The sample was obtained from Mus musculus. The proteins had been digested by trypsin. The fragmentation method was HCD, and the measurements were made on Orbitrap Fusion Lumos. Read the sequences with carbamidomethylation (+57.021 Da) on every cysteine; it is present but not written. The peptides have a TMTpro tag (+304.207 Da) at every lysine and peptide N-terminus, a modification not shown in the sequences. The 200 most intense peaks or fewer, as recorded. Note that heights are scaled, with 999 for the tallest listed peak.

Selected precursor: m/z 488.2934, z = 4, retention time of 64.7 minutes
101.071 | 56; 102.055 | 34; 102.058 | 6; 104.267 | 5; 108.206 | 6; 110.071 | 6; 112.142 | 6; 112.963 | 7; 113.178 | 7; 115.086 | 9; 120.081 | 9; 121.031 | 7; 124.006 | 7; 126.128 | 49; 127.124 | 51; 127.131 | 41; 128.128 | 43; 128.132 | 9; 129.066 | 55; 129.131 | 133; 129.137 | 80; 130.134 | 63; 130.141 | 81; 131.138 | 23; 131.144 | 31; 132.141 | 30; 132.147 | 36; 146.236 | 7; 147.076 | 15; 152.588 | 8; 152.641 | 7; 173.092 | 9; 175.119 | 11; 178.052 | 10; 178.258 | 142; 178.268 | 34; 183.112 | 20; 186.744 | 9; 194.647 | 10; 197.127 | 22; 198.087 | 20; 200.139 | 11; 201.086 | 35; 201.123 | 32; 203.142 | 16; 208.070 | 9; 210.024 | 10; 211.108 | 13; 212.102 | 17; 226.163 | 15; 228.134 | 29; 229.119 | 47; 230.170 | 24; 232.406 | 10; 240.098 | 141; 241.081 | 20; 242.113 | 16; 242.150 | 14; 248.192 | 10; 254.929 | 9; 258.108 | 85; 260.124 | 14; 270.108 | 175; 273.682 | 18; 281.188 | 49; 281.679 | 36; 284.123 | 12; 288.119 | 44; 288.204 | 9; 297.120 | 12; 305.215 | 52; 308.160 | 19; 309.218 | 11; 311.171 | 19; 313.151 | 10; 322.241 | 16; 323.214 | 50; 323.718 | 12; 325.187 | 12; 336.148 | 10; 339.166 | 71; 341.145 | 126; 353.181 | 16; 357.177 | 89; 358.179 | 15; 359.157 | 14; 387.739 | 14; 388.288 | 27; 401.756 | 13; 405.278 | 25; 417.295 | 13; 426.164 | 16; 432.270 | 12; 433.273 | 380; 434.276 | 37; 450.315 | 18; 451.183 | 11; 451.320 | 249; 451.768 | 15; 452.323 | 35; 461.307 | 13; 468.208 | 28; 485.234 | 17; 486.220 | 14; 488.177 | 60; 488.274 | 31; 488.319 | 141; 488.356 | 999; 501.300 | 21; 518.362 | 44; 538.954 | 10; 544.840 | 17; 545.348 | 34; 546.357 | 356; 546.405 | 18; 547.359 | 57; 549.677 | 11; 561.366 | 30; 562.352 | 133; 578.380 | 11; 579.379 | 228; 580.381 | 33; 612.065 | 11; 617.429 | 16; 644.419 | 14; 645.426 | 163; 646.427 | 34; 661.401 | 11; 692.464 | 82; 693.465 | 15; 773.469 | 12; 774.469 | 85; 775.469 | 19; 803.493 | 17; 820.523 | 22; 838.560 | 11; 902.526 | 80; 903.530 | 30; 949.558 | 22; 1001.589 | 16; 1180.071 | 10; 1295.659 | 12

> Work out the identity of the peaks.
y1	451.320
y1++	226.163
y2	579.379
y3	692.464
y4	820.523
y5	949.558
b1	433.273
b2	546.357
b3	645.426
b4	774.469
b5	902.526
b6	1001.589
y2-H2O	561.366
y2-NH3	562.352
y2-NH3++	281.679
y4-NH3	803.493
a1	405.278
a2	518.362
a3	617.429
internal-QV-CO	200.139
internal-VE-CO	201.123
internal-VE-H2O	211.108
internal-QV	228.134
internal-VE	229.119
internal-EQ-H2O	240.098
internal-QI	242.150
internal-EQ	258.108
internal-VEQ-H2O	339.166
internal-VEQ	357.177
internal-QVEQ	485.234
internal-EQVE	486.220
Q immonium	101.071
E immonium	102.055
intact tag	305.215
reporter	126.128
reporter	127.124
reporter	127.131
reporter	128.128
reporter	128.132
reporter	129.131
reporter	129.137
reporter	130.134
reporter	130.141
reporter	131.138
reporter	131.144
reporter	132.141
reporter	132.147
internal-VEQ isotope	358.179
b1 isotope	434.276
y1 isotope	452.323
b2 isotope	547.359
y2 isotope	580.381
b3 isotope	646.427
y3 isotope	693.465
b4 isotope	775.469
b5 isotope	903.530

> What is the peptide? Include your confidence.
QLVEQVEQIQK (prob. 0.99)

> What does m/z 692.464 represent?
The ion observed at m/z 692.464 is y3. It represents the last 3 residues (IQK), charge 1+.

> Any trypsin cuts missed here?
Missed sites: 0.

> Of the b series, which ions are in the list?
b1, b2, b3, b4, b5 and b6.